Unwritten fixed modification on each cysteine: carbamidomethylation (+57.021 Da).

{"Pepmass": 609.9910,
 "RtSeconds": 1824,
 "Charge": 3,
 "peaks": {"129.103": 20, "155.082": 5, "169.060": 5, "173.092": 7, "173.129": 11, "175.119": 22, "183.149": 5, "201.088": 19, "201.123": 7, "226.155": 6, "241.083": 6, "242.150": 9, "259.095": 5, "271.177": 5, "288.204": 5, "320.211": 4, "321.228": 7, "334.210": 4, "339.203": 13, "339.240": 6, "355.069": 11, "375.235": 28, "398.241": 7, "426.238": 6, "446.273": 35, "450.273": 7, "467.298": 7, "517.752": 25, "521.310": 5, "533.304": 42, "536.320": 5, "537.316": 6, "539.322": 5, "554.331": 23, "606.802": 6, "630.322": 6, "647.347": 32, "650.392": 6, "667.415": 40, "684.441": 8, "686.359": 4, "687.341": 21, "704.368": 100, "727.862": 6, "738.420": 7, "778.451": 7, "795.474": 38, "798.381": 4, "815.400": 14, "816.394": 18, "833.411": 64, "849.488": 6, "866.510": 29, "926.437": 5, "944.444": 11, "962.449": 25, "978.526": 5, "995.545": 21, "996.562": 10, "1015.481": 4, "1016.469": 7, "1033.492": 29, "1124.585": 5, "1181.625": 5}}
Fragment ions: y1 = 175.119 | y2 = 288.204 | y3 = 375.235 | y4 = 446.273 | y5 = 533.304 | y6 = 647.347 | y7 = 704.368 | y8 = 833.411 | y9 = 962.449 | y10 = 1033.492 | b2 = 226.155 | b3 = 339.240 | b4 = 467.298 | b5 = 554.331 | b6 = 667.415 | b6++ = 334.210 | b7 = 795.474 | b7++ = 398.241 | b8 = 866.510 | b9 = 995.545 | b11 = 1181.625 | y2-NH3 = 271.177 | y6-NH3 = 630.322 | y7-H2O = 686.359 | y7-NH3 = 687.341 | y8-H2O = 815.400 | y9-H2O = 944.444 | y10-H2O = 1015.481 | y10-NH3 = 1016.469 | b3-H2O = 321.228 | b4-NH3 = 450.273 | b5-H2O = 536.320 | b6-NH3 = 650.392 | b7-NH3 = 778.451 | b8-NH3 = 849.488 | b9-NH3 = 978.526 | int. AE-CO = 173.092 | int. SL-CO = 173.129 | int. AE = 201.088 | int. SL = 201.123 | int. EE-H2O = 241.083 | int. LQ = 242.150 | int. EE = 259.095 | int. PLQ = 339.203 | int. PLQS = 426.238 | int. PLQSL = 539.322
ID: KPLQSLQAEEGNSASLR [0.99]
Calculated monoisotopic mass: 1826.9486 Da
Mass error: +1.4 ppm
Share of listed intensity explained: 83%
Backbone bonds with an ion: 15 of 16
Residues whose order the peaks leave open: K1-P2

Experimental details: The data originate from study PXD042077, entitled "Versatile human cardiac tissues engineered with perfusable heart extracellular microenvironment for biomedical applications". Taxon: Sus scrofa domesticus. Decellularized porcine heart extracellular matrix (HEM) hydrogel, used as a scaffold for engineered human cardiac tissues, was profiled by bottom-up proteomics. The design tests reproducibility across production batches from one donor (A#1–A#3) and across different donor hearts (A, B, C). Experimental condition: material: decellularized heart extracellular matrix hydrogel. Enzymatic digestion was performed using trypsin. Recorded with HCD fragmentation (instrument: Q Exactive HF).